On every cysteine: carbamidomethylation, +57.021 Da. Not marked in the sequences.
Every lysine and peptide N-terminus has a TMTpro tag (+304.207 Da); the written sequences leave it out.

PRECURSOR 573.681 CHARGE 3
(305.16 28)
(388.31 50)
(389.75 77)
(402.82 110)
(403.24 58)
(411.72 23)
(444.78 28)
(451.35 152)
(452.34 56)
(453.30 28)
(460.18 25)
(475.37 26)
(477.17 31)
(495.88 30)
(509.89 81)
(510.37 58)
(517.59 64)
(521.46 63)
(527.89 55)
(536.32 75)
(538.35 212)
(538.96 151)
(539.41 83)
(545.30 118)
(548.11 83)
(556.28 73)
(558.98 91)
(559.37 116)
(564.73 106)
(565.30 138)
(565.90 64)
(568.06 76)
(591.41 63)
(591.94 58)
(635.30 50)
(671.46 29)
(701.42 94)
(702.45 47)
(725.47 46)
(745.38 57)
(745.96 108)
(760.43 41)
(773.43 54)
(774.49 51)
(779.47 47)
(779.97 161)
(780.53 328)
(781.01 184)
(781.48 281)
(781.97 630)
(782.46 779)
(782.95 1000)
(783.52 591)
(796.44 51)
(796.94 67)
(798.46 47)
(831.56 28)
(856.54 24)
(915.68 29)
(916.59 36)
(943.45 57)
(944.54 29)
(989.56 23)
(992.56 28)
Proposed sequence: TRIETIYSK (90%)
Theoretical neutral mass: 1718.0224 Da; Intensity explained: 13%; Bonds covered: 4 of 8; Neutral mass: 1718.021 Da; Residues whose order the peaks leave open: T1-E4, T5-I6
Annotated peaks: 402.82 b4++; 451.35 y1; 452.34 y1 13C; 509.89 b6++; 538.35 y2; 545.30 b2-NH3; 591.41 b7++; 701.42 y3; 702.45 y3 13C; 915.68 y5

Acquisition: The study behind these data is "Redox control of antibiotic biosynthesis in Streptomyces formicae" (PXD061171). The sample was sourced from Streptomyces formicae. Sample details: material: whole-cell biomass; medium: SFM agar; time: 5 days growth. Cleavage enzyme: trypsin. Which instrument and fragmentation? Orbitrap Eclipse and CID. Fragments were measured at unit resolution, so match them within 0.5 m/z.